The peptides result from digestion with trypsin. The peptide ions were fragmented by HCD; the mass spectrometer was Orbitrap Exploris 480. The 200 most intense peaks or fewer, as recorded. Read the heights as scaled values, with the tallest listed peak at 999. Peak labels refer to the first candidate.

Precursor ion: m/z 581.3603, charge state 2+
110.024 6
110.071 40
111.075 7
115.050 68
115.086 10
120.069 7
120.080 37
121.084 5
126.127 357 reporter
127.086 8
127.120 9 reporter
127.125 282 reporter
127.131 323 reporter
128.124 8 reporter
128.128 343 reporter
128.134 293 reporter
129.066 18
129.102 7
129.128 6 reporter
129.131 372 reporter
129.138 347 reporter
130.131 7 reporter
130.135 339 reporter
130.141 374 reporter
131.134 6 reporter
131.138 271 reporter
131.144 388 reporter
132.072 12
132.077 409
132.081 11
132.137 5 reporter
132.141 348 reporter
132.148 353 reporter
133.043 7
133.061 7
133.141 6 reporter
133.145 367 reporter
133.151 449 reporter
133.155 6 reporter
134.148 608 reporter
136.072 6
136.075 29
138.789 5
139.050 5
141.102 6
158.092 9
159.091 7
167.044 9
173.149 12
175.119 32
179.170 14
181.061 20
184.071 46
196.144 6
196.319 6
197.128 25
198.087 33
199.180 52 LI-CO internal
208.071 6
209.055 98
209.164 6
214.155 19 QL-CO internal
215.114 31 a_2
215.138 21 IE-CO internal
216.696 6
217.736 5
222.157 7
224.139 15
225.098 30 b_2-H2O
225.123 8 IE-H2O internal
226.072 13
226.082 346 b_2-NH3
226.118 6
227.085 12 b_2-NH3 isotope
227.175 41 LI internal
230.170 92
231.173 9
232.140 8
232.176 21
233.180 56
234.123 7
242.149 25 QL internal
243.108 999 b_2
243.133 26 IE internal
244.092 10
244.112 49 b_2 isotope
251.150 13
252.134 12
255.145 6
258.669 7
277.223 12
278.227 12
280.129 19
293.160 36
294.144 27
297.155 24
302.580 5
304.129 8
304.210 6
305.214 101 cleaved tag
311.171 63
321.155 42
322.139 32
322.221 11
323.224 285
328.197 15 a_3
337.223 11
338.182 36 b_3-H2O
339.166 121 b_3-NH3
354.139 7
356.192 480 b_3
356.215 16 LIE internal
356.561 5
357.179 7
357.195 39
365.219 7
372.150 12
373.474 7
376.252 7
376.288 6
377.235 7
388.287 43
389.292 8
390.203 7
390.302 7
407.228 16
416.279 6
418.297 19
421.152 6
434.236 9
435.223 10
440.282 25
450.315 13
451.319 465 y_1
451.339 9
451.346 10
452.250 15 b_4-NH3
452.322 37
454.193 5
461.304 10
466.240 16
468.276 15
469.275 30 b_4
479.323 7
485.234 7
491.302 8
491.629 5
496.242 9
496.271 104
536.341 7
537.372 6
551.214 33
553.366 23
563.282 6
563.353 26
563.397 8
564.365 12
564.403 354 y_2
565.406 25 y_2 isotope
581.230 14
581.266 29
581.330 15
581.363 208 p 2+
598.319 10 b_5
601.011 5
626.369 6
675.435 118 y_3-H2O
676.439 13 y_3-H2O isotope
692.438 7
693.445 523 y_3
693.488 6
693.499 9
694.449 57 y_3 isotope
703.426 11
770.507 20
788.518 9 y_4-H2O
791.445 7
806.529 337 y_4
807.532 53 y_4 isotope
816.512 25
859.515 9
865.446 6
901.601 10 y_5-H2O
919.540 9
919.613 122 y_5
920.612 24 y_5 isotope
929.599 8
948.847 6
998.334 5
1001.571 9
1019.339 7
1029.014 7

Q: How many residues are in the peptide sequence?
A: 7 residues.

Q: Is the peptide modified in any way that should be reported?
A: Yes. Modification list: a TMTpro tag on K7.

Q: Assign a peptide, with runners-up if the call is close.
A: NQLIELK(tmtpro)
Match confidence: 99%

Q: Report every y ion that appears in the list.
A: y1, y2, y3, y4 and y5.

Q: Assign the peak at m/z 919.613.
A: The annotation at m/z 919.613 is y_5, which stands for the last 5 residues (LIELK), charge 1+.